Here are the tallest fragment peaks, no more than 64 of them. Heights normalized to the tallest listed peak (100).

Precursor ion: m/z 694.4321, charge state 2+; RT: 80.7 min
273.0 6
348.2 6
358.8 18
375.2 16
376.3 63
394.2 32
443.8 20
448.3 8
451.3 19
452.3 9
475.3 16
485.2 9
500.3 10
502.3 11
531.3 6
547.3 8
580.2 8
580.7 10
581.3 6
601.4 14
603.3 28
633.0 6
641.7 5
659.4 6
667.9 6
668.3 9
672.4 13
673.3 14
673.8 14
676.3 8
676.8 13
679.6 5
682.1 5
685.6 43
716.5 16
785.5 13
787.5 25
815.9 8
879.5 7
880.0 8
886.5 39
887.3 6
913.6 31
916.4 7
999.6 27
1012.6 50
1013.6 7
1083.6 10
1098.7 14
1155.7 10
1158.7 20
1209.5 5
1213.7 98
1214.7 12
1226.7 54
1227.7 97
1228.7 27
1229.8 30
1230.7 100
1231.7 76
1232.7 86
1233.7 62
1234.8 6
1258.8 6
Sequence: [TMTpro]-AVQLAVLVDR (secure)
Modified residues: a TMTpro tag on the N-terminus
Elemental formula: C56[13C]7H111N15[15N]2O17
Calculated mass: 1386.8519 Da
Mass error: -1.7 ppm
Explained intensity: 38%
Bond coverage: 9 of 9
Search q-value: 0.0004
From protein: Bifunctional protein PyrR (pyrR, A0ABY3WMX6)
Organism: Streptomyces formicae
Precursor neutral mass: 1386.850 Da
Order taken from the database: none
Interpreted peaks: {"a1": 348.2, "b1": 376.3, "y8-H2O^2": 448.3, "b2": 475.3, "y4-NH3": 485.2, "y4": 502.3, "y5": 601.4, "b3": 603.3, "y6": 672.4, "prec-H2O^2": 685.6, "b4": 716.5, "y7": 785.5, "b5": 787.5, "b6": 886.5, "b6 M+1": 887.3, "y8": 913.6, "b7": 999.6, "y9": 1012.6, "y9 M+1": 1013.6, "b8": 1098.7, "b9": 1213.7, "b9 M+1": 1214.7}

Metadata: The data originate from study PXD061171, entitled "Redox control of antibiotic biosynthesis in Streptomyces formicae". Taxonomy: Streptomyces formicae. Cleavage enzyme: trypsin. The peptide ions were fragmented by CID; the mass spectrometer was Orbitrap Eclipse. The fragment scans are low resolution (about ±0.5 m/z).